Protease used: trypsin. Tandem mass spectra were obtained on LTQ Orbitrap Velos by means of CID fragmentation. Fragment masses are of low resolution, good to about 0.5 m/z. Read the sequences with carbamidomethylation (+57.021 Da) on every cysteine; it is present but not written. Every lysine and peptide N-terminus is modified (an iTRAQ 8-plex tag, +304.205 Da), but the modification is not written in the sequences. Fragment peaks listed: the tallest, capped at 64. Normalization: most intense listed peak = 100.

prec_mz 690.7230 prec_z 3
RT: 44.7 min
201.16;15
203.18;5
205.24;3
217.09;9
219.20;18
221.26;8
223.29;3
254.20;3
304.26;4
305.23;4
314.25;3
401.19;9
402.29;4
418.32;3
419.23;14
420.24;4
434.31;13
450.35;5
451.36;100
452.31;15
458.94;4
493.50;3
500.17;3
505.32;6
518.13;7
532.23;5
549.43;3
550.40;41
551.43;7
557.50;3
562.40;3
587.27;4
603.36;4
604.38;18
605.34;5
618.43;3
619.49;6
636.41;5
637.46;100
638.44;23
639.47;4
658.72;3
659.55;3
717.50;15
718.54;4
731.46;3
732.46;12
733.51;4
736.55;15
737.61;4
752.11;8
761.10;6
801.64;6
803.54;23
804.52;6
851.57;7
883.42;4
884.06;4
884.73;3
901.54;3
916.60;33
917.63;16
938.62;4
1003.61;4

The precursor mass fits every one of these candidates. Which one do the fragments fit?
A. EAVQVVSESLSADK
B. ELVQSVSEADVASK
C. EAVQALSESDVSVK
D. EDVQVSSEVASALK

Answer: C (EAVQALSESDVSVK).

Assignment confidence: 99%
Identified fragments:
y1	451.36
y2	550.40
y3	637.46
y4	736.55
y5	851.57
y6	938.62
b1	434.31
b2	505.32
b3	604.38
b4	732.46
b5	803.54
b6	916.60
b7	1003.61
b11(2+)	717.50
y3-H2O	619.49
y1 isotope	452.31
y2 isotope	551.43
b3 isotope	605.34
y3 isotope	638.44
b4 isotope	733.51
y4 isotope	737.61
b5 isotope	804.52
b6 isotope	917.63